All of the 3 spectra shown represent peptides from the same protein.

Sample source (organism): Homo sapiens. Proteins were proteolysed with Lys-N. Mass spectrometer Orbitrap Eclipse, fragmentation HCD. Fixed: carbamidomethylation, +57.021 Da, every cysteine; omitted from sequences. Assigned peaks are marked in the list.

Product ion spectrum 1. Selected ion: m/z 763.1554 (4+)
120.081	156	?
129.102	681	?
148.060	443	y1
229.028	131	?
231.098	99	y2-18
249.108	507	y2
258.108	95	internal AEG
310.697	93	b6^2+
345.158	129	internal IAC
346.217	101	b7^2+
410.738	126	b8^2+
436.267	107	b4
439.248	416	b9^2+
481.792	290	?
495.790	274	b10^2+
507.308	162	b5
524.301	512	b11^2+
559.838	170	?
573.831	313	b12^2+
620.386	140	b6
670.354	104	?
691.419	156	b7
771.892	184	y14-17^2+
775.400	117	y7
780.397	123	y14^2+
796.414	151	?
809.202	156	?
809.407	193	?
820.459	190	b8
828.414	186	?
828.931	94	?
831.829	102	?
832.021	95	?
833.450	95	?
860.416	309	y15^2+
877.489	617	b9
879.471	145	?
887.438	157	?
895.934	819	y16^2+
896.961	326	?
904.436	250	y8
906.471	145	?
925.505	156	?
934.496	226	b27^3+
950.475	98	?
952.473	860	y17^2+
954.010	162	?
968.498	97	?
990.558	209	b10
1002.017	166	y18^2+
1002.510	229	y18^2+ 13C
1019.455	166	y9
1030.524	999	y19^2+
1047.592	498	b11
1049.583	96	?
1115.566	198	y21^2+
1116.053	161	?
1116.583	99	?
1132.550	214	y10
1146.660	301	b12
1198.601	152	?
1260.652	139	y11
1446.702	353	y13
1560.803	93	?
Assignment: KVAHALAEGLGVIACIGEKLDEREAGITE - 99%

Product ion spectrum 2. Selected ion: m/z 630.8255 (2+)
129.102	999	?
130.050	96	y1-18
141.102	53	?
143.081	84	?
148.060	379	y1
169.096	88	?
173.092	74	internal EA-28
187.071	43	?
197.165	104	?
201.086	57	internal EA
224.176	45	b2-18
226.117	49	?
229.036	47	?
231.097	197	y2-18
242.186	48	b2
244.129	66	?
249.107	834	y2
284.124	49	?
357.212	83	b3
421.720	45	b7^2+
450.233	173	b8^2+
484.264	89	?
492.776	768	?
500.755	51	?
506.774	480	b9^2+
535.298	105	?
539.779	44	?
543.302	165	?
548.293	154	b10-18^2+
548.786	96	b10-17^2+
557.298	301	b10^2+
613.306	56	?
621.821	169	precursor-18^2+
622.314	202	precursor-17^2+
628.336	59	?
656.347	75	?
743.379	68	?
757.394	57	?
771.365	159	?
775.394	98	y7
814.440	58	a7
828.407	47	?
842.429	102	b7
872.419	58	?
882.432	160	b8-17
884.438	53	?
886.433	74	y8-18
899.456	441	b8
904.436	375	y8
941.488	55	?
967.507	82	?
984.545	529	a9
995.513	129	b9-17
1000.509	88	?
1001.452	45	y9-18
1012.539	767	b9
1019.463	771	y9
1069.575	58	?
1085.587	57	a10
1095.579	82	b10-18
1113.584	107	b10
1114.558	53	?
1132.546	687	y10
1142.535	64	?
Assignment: KLDEREAGITE - 99%

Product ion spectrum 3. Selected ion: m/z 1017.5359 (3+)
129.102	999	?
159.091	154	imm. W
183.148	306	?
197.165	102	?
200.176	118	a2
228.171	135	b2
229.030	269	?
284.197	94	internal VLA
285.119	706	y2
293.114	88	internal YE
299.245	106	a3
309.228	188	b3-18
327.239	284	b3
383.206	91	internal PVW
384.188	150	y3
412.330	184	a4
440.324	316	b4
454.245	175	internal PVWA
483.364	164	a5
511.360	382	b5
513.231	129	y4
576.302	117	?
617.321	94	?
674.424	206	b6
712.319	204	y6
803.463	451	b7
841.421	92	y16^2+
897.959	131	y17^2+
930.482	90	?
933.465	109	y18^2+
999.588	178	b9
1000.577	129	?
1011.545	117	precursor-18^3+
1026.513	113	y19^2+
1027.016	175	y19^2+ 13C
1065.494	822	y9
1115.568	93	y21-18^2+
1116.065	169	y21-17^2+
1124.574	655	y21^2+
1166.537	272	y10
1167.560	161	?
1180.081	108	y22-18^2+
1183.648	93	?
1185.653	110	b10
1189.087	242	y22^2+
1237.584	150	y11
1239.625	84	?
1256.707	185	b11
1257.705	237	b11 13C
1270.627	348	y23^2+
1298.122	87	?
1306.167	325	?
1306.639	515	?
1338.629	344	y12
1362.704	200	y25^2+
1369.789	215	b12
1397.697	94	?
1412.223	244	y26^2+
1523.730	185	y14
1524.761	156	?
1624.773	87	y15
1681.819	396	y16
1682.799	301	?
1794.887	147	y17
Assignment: KVVLAYEPVWAIGTGKTATPQQAQEVHE - 99%

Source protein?
Triosephosphate isomerase (TPI1, P60174).

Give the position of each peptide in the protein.
KVAHALAEGLGVIACIGEKLDEREAGITE (113-141), KLDEREAGITE (131-141), KVVLAYEPVWAIGTGKTATPQQAQEVHE (160-187).

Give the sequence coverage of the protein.
57 of 249 residues, which is 23%.